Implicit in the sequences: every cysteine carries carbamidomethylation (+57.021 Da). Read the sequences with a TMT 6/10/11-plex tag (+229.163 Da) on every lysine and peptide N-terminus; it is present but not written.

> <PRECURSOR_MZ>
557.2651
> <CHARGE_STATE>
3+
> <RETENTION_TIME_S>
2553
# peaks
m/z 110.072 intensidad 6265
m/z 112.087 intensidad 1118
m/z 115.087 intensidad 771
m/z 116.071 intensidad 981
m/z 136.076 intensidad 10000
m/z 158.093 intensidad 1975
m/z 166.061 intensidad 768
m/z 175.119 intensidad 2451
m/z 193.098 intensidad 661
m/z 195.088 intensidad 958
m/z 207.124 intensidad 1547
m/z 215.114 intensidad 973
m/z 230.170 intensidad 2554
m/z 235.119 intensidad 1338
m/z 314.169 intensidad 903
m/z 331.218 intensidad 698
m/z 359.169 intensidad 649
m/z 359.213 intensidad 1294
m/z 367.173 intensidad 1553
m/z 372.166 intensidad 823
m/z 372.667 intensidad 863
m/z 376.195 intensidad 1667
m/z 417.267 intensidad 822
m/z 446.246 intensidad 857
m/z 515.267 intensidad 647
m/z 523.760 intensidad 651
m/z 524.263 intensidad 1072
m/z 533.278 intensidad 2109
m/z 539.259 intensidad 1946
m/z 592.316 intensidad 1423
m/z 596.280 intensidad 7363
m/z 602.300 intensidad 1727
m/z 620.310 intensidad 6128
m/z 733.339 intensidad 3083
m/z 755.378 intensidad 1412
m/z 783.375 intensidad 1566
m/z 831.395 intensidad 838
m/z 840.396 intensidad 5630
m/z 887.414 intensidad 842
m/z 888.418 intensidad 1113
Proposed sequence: Q(deam)SSSYGPHGYGSGR
Certainty: firm, 99%
Modifications: deamidation on Q1
Theoretical neutral mass: 1668.7695 Da
Share of listed intensity explained: 87%
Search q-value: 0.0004
Source protein: Hornerin (HRNR, Q86YZ3)
Position in protein: 554-567
Species: Homo sapiens
Annotation:
mz,ion
136.08,imm(Y)
596.28,y6
110.07,imm(H)
620.31,b4
840.40,b6
733.34,y7
230.17,cleaved tag
175.12,y1
533.28,b3
158.09,y1-NH3
539.26,y5
602.30,b4-H2O
376.20,y4
783.38,b5
367.17,y7++
207.12,internal-PH-CO
592.32,a4
755.38,a5
235.12,internal-PH
359.21,b1
112.09,imm(R-NH3)
215.11,y2-NH3
195.09,internal-HG
446.25,b2
887.41,y9
331.22,a1
359.17,y4-NH3
515.27,b3-H2O

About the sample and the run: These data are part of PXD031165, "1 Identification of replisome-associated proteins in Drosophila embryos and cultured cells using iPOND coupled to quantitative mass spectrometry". Sampled organism(s): Drosophila melanogaster. Recorded for this sample: extract: iPOND streptavidin pull-down of EdU-labelled nascent chromatin; multiplexed conditions: EdU pulse and thymidine chase replicates. For digestion, trypsin was used. The technique used to fragment the peptides was HCD.